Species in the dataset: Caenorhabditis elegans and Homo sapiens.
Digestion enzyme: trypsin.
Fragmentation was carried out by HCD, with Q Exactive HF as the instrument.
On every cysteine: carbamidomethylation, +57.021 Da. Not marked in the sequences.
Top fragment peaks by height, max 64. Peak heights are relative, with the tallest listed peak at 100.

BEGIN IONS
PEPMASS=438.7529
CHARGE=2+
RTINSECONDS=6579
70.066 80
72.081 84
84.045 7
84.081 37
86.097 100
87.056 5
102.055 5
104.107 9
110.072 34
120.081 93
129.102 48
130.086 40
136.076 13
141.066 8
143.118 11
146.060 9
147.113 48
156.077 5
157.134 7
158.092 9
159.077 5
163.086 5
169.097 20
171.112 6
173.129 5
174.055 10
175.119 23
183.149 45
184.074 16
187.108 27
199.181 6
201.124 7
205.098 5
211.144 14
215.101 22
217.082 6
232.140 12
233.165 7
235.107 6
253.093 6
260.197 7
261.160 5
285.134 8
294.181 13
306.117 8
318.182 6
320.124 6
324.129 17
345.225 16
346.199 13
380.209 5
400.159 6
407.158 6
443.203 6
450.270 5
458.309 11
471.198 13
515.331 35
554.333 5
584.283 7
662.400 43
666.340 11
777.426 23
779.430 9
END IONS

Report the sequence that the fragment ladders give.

Neutral precursor mass: 875.491 Da, from m/z 438.7529 at charge 2+.

From a start of water plus a proton (19.018), the y ions read from the C-terminal end:
y1 175.119: +156.101 = R
y2 232.140: +57.021 = G
y3 345.225: +113.085 = L/I
y4 458.309: +113.084 = L/I
y5 515.331: +57.022 = G
y6 662.400: +147.069 = F
y7 777.426: +115.026 = D
Intact peptide (MH+) less the final y ion: 99.07 = V

VDFGLLGR, calculated mass 875.487 Da, is the peptide that was matched. The ladders do not distinguish L from I.

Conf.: 99%
Fragment ions: 72.08 is immonium V; 86.10 is immonium L/I; 120.08 is immonium F; 143.12 is internal GL-CO; 158.09 is y1-NH3; 171.11 is internal GL; 175.12 is y1; 187.11 is a2; 205.10 is internal FG; 215.10 is b2; 232.14 is y2; 318.18 is internal FGL; 320.12 is internal DFG; 345.23 is y3; 380.21 is y7-H2O++; 458.31 is y4; 515.33 is y5; 662.40 is y6; 777.43 is y7